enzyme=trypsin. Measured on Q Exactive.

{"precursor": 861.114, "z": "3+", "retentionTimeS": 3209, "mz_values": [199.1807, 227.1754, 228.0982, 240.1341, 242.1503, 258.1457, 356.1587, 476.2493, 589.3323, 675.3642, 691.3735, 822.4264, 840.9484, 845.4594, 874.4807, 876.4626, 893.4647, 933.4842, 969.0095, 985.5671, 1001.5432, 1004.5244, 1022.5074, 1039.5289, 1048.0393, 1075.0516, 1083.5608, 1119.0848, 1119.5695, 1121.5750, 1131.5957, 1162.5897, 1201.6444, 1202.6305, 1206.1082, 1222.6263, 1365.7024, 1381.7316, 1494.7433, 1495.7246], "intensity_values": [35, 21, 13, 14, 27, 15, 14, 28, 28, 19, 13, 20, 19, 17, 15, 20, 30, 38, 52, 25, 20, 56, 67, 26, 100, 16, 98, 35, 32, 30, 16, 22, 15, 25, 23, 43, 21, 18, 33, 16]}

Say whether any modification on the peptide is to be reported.
None.

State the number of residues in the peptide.
It contains 26 residues.

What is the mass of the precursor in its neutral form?
2580.320 Da; that is (m/z − 1.00728) times 3.

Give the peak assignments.
476.2493 y5
589.3323 y6
874.4807 y8
1381.7316 y12
691.3735 y12²⁺
840.9484 y15²⁺
876.4626 y16²⁺
933.4842 y17²⁺
969.0095 y18²⁺
1004.5244 y19²⁺
1048.0393 y20²⁺
1083.5608 y21²⁺
1119.0848 y22²⁺
1162.5897 y23²⁺
1206.1082 y24²⁺
258.1457 b3
1039.5289 y20-NH3²⁺
1075.0516 y21-NH3²⁺
240.1341 b3-H2O

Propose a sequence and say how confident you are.
GLSSAASAANAAIDHVRDWVLGTNGK
Confidence in the match: 99%

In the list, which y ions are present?
y5, y6, y8, y12, y15, y16, y17, y18, y19, y20, y21, y22, y23 and y24.